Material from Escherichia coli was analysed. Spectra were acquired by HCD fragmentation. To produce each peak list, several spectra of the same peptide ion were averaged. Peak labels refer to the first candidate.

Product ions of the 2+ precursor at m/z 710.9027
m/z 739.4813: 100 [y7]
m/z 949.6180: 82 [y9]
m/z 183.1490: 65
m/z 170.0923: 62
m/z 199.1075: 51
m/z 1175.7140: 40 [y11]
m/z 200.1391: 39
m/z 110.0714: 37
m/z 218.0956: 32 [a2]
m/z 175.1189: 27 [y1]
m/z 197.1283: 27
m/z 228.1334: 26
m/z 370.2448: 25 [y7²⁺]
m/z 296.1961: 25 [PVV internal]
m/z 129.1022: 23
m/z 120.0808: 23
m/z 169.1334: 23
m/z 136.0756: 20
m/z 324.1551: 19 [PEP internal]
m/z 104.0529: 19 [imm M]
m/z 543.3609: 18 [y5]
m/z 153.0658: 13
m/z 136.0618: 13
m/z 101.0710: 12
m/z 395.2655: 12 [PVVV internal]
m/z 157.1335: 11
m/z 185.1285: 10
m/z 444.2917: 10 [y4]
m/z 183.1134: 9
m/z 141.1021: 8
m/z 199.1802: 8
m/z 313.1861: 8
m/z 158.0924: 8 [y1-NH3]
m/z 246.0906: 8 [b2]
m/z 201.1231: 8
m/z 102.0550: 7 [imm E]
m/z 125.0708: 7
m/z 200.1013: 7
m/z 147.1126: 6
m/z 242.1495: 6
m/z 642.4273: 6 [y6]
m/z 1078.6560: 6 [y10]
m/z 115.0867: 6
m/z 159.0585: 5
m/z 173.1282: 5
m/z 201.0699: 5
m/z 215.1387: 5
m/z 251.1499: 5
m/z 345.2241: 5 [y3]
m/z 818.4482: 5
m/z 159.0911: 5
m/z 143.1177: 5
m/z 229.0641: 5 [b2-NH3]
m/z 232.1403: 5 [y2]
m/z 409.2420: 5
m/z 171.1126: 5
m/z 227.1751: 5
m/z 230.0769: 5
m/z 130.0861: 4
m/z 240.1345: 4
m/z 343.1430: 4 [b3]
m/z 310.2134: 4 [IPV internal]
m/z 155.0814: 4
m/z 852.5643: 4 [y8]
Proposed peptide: NMPEPIPVVVLGR (confidence 99%)
Modified residues: none
Calculated monoisotopic mass: 1419.7908 Da
Intensity explained: 44%
Cleavages seen: 11 of 12
Order taken from the database: N1-M2